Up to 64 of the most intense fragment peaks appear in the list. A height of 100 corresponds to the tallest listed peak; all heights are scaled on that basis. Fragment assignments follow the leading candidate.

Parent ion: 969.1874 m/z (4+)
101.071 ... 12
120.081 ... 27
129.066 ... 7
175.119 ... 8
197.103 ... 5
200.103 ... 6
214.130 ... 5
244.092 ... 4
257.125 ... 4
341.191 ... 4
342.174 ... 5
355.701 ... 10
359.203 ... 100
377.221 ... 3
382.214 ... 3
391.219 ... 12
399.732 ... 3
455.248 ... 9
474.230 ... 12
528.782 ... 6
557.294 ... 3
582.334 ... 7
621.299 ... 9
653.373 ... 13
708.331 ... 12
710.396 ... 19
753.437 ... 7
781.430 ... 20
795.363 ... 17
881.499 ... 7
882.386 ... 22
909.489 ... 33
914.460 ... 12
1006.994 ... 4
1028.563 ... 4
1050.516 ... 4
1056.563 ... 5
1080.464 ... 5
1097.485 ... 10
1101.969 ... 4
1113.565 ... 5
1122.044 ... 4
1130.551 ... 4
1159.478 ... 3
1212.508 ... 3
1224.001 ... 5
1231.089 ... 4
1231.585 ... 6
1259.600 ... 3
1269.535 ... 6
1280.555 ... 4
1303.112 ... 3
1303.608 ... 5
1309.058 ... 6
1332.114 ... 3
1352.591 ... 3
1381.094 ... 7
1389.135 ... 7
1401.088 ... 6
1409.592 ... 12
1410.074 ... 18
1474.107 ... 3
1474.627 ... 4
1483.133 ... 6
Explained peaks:
101.071 immonium Q
120.081 immonium F
129.066 internal-AG
175.119 y1
197.103 b2-NH3
200.103 internal-AQ
214.130 b2
244.092 internal-DQ
257.125 internal-GAQ
341.191 y3-H2O
342.174 y3-NH3
355.701 b8++
359.203 y3
391.219 b9++
455.248 b10++
474.230 y4
528.782 b11++
557.294 b12++
582.334 b6
621.299 y5
653.373 b7
708.331 y6
710.396 b8
753.437 a9
781.430 b9
795.363 y7
881.499 a10
882.386 y8
909.489 b10
914.460 b19++
1028.563 a11
1056.563 b11
1080.464 y10-NH3
1097.485 y10
1101.969 y21++
1122.044 b24++
1159.478 y22++
1212.508 y11
1224.001 y23++
1231.089 b25++
1231.585 b25++ 13C
1259.600 b26++
1269.535 y12
1280.555 y24++
1303.112 b27++
1303.608 b27++ 13C
1309.058 y25++
1381.094 y27++
1389.135 b29++
1401.088 y28-NH3++
1409.592 y28++
1474.107 y29-H2O++
1474.627 y29-NH3++
1483.133 y29++
Putative peptide: GRPASLAGAQFGGSGLEDRPSSGSW(+31.99)GSGDQSSSSFDPSR
Probability correct: 0.85
PTMs: dioxidation on W25
Calculated monoisotopic mass: 3872.7222 Da
Share of listed intensity explained: 91%
Protein: Transcription factor E2-alpha (TCF3, P15923)
Location: 35-73
Organism: Homo sapiens
Neutral mass: 3872.720 Da
Stretches of unproven order: G1-R2, P3-L6, G13-S14, P20-S24, Q30-S31, P37-S38

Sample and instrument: Sample source (organism): Homo sapiens. Enzyme used for proteolysis: trypsin. Instrument: Q Exactive, HCD.